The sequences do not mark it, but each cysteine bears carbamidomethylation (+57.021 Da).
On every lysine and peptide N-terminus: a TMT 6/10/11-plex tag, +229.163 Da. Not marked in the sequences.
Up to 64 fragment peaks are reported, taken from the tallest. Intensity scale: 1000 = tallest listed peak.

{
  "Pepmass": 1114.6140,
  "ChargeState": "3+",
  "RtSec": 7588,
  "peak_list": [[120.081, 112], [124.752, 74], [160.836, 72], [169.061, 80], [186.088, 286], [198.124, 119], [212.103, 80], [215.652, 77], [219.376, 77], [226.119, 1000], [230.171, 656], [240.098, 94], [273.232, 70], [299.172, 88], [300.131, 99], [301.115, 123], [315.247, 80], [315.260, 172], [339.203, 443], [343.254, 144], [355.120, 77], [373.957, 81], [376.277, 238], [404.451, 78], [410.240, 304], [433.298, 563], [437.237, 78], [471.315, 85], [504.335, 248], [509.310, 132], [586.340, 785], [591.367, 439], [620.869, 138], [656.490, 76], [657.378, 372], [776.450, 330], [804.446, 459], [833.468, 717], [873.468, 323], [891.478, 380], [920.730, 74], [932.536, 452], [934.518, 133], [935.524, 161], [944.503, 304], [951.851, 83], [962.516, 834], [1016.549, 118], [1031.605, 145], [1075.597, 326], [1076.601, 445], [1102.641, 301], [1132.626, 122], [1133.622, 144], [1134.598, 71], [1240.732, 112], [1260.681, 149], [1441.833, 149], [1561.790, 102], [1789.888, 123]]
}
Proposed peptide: LQDAFSAIGQNADLDLPQIAVVGGQSAGK
Conf.: confident
Other contenders: n/a
PTMs: only the fixed ones
Calculated monoisotopic mass: 3340.8033 Da
Precursor mass error: +5.1 ppm
Intensity explained: 81%
Protein match: Dynamin-1 (Dnm1, P39053)
Taxon: Mus musculus
Neutral mass: 3340.820 Da
Order not fixed by the main ion series: N11-I19, G24-Q25
Peak identities:
120.081: imm(F)
186.088: internal GQ
198.124: internal PQ-CO
226.119: internal PQ
230.171: intact tag
299.172: internal IGQ
300.131: internal GQN
301.115: internal NAD
315.260: a1
339.203: internal LPQ
343.254: b1
376.277: y1
410.240: internal PQIA
433.298: y2
471.315: b2
504.335: y3
509.310: internal PQIAV
586.340: b3
591.367: y4
657.378: b4
776.450: y6
804.446: b5
833.468: y7
873.468: b6-H2O
891.478: b6
932.536: y8
934.518: a7
944.503: b7-H2O
962.516: b7
1031.605: y9
1075.597: b8
1102.641: y10
1132.626: b9
1133.622: b9 iso1
1260.681: b10

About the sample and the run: Taxonomy: Mus musculus. Sample conditions: material: spinal cord, Triton X-100 insoluble fraction; extract: 0.5% Triton X-100 insoluble fraction. The proteins had been digested by trypsin. MS/MS acquired on Orbitrap Fusion Lumos.